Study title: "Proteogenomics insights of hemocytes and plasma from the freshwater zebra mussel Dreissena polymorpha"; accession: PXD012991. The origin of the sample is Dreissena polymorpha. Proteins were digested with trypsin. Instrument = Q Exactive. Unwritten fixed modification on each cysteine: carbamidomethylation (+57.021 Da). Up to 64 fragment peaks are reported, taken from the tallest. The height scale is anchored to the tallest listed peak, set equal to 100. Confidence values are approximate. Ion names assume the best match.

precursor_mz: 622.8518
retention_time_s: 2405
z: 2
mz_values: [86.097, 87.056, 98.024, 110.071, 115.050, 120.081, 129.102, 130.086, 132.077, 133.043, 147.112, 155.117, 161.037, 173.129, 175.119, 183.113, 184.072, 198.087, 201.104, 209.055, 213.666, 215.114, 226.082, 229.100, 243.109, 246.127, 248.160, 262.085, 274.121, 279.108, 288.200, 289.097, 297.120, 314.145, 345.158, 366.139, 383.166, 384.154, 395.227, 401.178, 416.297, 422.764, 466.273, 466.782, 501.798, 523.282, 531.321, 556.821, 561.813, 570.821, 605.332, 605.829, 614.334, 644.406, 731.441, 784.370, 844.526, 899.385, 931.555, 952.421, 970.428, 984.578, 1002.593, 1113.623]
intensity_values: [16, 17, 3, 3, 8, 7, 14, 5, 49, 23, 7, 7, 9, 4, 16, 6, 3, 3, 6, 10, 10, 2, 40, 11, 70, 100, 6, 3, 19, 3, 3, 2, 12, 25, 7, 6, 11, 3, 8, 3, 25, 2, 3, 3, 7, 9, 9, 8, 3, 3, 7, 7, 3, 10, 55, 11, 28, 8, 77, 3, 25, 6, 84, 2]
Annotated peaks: 86.097 (imm L/I) | 87.056 (a1) | 175.119 (y1) | 215.114 (a2) | 226.082 (b2-NH3) | 243.109 (b2) | 288.200 (y2) | 297.120 (b3-NH3) | 314.145 (b3) | 383.166 (b4-H2O) | 384.154 (b4-NH3) | 401.178 (b4) | 416.297 (y3) | 422.764 (y7(2+)) | 501.798 (y9(2+)) | 531.321 (y4) | 556.821 (y10-H2O(2+)) | 614.334 (parent-NH3(2+)) | 644.406 (y5) | 731.441 (y6) | 844.526 (y7) | 931.555 (y8) | 984.578 (y9-H2O) | 1002.593 (y9) | 1113.623 (y10-NH3)
Putative peptide: NQASISLDKLR 99%
Formula: C52H93N17O18
Monoisotopic mass: 1243.6884 Da
Share of listed intensity explained: 56%
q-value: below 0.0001
Order not fixed by the main ion series: N1-Q2
Apparently also in the isolation window: CLADTCGAFTK [z=2] - 147.112 (y1) | 248.160 (y2) | 274.121 (b2) | 345.158 (b3) | 395.227 (y3) | 523.282 (y5) | 899.385 (y8) | 970.428 (y9)